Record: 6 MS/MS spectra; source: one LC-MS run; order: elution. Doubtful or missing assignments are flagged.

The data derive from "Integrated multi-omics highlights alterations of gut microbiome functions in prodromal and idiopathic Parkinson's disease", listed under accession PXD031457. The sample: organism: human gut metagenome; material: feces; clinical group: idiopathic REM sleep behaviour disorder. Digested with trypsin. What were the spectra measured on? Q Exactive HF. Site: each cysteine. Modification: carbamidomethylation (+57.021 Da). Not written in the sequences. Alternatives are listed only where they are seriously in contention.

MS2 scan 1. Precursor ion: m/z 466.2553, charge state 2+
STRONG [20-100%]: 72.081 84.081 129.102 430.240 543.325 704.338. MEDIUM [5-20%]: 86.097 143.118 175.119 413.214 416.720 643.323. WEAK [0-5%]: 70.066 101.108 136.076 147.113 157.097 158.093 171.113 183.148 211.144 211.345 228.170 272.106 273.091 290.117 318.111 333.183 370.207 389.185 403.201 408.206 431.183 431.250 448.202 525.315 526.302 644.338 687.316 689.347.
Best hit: VAM[Oxidation]AIAPSR, 0.75
Fragment ions: y1 (175.12) | y4 (430.24) | y5 (543.33) | y8^2 (416.72) | b2 (171.11) | b4 (389.19) | y1-NH3 (158.09) | y4-NH3 (413.21) | y5-H2O (525.32) | y5-NH3 (526.30) | y8-NH3^2 (408.21) | a2 (143.12) | internal-AM[Oxidation]A (290.12) | internal-AM[Oxidation]AI (403.20) | imm P (70.07) | imm V (72.08) | imm L/I (86.10)

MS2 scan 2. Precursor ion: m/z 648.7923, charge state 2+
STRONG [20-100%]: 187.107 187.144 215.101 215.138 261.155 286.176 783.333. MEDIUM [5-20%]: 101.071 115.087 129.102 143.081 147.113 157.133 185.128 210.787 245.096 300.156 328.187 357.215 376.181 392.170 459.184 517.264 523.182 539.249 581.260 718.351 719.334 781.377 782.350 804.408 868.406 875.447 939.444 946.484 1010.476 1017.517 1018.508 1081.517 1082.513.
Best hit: DVLADPM[Oxidation]YN[Deamidated]NK, 0.75; or DVLADP[Oxidation]MYN[Deamidated]NK, 0.25
These differ only in where the modification sits.
Fragment ions (first sequence): y1 (147.11) | y2 (261.16) | y3 (376.18) | y4 (539.25) | y6 (783.33) | y6^2 (392.17) | b2 (215.10) | b3 (328.19) | y1-H2O (129.10) | y6-CH4SO (719.33) | a2 (187.11) | internal-LAD (300.16) | internal-DPM[Oxidation]Y (523.18)

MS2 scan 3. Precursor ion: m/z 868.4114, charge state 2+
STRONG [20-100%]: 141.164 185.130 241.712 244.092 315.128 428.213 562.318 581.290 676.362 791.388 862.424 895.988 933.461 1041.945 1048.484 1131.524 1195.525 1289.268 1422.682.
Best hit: LANEIM[Oxidation]DAAN[Deamidated]NTGASVK, 0.85; or LANEIM[Oxidation]DAANN[Deamidated]TGASVK, 0.10
These differ only in where the modification sits.
Molecular formula: C70H118N20O29S; Precursor error: -0.7 ppm; Matched intensity: 73%; Bonds covered: 9 of 16
Fragment ions (first sequence): y6 (562.32) | y7 (676.36) | y8 (791.39) | y9 (862.42) | y10 (933.46) | y11 (1048.48) | y12 (1195.53) | b2 (185.13) | b4 (428.21) | y12-CH4SO (1131.52) | internal-NE (244.09) | internal-ANE (315.13)

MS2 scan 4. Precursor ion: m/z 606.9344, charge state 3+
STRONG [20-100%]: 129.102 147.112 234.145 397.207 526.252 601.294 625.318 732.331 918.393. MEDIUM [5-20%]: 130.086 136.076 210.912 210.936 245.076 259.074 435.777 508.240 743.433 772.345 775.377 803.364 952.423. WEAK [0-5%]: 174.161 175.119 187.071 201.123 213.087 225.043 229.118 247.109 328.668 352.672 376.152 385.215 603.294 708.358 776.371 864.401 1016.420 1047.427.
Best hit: IRDTDMAEEM[Oxidation]VN[Deamidated]YSK, 0.90
Molecular formula: C74H119N19O30S2; Precursor error: +0.1 ppm; Matched intensity: 62%; Bonds covered: 7 of 14
Fragment ions: y1 (147.11) | y2 (234.15) | y3 (397.21) | y8 (1016.42) | b3 (385.22) | b5 (601.29) | b6 (732.33) | b7 (803.36) | y1-H2O (129.10) | y1-NH3 (130.09) | y8-CH4SO (952.42) | a7 (775.38) | internal-M[Oxidation]V (247.11) | internal-EM[Oxidation]V (376.15) | imm Y (136.08)

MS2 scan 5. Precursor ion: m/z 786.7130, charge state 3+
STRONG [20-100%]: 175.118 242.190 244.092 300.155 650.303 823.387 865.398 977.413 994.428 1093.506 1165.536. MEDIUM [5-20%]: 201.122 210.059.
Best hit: LEHTIDNLDNVVENTTSAESR with an M+1 precursor, 0.90
Molecular formula: C96H157N29O40; Matched intensity: 82%; Bonds covered: 7 of 20
Fragment ions: y1 (175.12) | y6 (650.30) | y8 (865.40) | y9 (994.43) | y10 (1093.51) | b7 (823.39) | b10 (1165.54) | y9-NH3 (977.41) | internal-EN (244.09)

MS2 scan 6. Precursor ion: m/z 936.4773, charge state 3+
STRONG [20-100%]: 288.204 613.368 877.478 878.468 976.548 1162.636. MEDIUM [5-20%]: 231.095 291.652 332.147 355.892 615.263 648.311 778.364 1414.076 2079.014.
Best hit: TETAETIKNPASESGQSVVYTPIDIR with an M+1 precursor, 0.90
Molecular formula: C120H196N32O45; Matched intensity: 74%; Bonds covered: 7 of 25
Fragment ions: y2 (288.20) | y5 (613.37) | y7 (877.48) | y8 (976.55) | y10 (1162.64) | b2 (231.10) | b3 (332.15) | b6-H2O (615.26)